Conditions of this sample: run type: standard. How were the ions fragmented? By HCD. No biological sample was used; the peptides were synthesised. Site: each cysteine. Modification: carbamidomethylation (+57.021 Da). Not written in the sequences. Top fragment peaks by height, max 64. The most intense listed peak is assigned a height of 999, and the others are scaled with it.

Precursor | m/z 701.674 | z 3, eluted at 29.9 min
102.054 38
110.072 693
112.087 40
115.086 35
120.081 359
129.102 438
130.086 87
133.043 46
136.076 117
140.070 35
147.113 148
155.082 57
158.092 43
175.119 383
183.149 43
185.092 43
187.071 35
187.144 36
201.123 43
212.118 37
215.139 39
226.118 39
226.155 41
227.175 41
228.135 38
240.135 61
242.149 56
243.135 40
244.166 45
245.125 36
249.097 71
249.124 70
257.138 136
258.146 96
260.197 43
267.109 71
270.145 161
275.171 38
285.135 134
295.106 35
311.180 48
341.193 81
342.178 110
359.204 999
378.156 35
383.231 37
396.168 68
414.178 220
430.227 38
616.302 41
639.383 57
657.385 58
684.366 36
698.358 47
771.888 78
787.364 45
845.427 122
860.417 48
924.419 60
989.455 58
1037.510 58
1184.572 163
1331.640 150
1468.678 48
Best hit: FEHFFLHREGISEDPSR
How sure: 0.90
Mods: none
Monoisotopic mass: 2101.9970 Da
Intensity explained: 62%
Bond coverage: 7 of 16
Measured neutral mass: 2102.000 Da
Order not shown by the fragments: F1-H3, L6-R8, G10-D14, P15-S16
Annotation:
  102.054 E immonium
  110.072 H immonium
  112.087 R-NH3 immonium
  120.081 F immonium
  158.092 y1-NH3
  175.119 y1
  185.092 int(PS)
  187.071 int(EG)
  201.123 int(IS)
  240.135 int(GIS-H2O)
  245.125 y2-NH3
  249.097 int(EH-H2O)
  249.124 a2
  257.138 int(HF-CO)
  258.146 int(GIS)
  267.109 int(EH)
  285.135 int(HF)
  341.193 y3-H2O
  342.178 y3-NH3
  359.204 y3
  396.168 b3-H2O
  414.178 b3
  698.358 y12++
  771.888 y13++
  845.427 y14++
  860.417 y8
  989.455 y9